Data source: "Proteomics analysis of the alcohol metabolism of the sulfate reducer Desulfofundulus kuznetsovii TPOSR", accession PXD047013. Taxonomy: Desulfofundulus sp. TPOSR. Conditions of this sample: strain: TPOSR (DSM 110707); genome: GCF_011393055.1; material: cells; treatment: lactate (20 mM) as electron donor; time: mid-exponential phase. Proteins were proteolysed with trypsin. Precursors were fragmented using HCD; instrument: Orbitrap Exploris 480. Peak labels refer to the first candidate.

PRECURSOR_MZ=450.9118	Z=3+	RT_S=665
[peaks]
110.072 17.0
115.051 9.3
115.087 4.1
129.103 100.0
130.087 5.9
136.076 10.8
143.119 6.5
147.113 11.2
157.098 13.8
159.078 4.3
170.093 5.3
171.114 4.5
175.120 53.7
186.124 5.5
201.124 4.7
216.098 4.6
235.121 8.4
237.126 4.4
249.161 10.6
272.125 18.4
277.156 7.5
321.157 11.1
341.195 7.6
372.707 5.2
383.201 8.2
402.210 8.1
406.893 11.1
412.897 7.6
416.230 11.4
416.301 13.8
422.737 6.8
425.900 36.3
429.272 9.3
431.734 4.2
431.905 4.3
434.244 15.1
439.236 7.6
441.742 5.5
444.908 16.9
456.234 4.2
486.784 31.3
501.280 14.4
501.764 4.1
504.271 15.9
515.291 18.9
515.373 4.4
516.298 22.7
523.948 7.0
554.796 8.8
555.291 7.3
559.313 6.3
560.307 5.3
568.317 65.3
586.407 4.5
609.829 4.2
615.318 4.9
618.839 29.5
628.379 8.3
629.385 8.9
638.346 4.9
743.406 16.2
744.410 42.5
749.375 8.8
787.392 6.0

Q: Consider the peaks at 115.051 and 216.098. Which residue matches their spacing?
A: Peak-to-peak difference 101.047; matches threonine (T), residue mass 101.048.

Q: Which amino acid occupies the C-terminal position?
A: Lysine, written K.

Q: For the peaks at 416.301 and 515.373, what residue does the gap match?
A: The residue matching the gap of 99.072 is valine (V), residue mass 99.068.

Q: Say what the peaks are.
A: y1 +K 147.113 | y3 +LR 416.301 | y4 +V 515.373 | y5 +A 586.407 | y7^2+ +RD 429.272 | y8^2+ +D 486.784 | y9^2+ +Y 568.317 | y10^2+ +T 618.839 | y10^3+ 412.897 | y11^3+ +G 431.905 | b2 +GG 115.051 | b3 +T 216.098 | y1-H2O 129.103 | y1-NH3 130.087 | y9-H2O^2+ 559.313 | y10-H2O^2+ 609.829 | y11-H2O^2+ 638.346 | parent-H2O^3+ 444.908 | Y immonium 136.076

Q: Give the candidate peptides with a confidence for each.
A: GGTYDRDAVLRK [confident]